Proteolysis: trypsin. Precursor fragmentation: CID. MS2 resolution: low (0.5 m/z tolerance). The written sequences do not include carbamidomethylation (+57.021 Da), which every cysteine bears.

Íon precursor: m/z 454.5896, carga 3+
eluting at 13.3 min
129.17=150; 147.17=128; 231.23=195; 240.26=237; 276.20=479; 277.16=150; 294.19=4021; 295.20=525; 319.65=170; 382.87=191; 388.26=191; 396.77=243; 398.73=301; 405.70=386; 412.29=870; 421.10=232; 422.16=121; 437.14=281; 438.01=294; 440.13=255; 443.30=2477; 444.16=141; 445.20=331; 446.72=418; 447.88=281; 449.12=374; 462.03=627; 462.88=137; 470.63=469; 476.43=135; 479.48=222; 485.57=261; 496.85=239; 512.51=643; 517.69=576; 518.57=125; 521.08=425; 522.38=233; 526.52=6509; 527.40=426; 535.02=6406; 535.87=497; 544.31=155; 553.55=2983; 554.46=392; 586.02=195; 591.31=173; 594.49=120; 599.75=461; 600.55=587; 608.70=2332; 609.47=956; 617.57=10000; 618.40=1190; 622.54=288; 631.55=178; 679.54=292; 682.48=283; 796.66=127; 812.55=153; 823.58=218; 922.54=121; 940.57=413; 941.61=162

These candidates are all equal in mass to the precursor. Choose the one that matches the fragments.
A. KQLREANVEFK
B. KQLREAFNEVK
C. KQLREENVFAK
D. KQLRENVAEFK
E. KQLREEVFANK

It's A: KQLREANVEFK.

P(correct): 0.99
Identified fragments:
- 294.19: y2
- 522.38: y4
- 496.85: y8^2
- 553.55: y9^2
- 617.57: y10^2
- 526.52: b4
- 535.02: b9^2
- 276.20: y2-18
- 608.70: b10^2 or y10-18^2
- 527.40: b4+i